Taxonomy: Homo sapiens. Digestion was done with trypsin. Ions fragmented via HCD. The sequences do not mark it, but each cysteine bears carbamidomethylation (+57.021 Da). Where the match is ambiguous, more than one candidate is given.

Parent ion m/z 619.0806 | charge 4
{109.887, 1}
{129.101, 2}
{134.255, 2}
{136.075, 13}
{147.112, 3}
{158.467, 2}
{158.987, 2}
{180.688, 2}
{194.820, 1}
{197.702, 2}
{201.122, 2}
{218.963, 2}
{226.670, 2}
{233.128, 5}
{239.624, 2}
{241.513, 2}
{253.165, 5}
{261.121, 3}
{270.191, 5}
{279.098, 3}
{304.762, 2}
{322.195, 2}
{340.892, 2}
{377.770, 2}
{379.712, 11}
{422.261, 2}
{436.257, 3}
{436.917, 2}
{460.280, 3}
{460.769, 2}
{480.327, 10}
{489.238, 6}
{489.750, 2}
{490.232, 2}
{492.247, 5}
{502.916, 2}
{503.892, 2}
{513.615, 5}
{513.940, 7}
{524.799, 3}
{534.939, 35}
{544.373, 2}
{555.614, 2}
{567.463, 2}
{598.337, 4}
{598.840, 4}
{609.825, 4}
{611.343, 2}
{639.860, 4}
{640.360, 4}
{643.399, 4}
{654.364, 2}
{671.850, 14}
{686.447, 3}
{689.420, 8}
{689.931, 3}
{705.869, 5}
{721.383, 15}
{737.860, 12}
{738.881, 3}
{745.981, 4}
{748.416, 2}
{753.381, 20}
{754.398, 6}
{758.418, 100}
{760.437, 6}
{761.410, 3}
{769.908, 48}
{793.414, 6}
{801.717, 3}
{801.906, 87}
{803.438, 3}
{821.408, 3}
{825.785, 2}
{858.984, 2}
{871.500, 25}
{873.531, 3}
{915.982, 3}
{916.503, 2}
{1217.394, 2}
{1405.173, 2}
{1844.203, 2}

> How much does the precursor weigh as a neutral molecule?
(m/z − 1.00728) × 4 = 2472.293 Da.

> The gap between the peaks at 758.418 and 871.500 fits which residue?
A gap of 113.082 fits leucine or isoleucine (L/I), residue mass 113.084.

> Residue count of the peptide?
19 residues in total.

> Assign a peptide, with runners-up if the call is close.
LRPLYDIPYM(ox)FEAREFLRK
How sure: secure, 99%

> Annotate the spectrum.
y1-H2O: 129.101
immonium Y: 136.075
y1: 147.112
internal-PY-CO: 233.128
b2-NH3: 253.165
internal-PY: 261.121
b2: 270.191
internal-YD: 279.098
b5++: 322.195
b6++: 379.712
b7++: 436.257
y7++: 460.280
b4: 480.327
y8++: 524.799
y12+++: 534.939
y9++: 598.337
y9++ iso1: 598.840
b5: 643.399
y10++: 671.850
y11-CH4SO++: 721.383
y11++: 753.381
b6: 758.418
y12-CH4SO++: 769.908
y12++: 801.906
b7: 871.500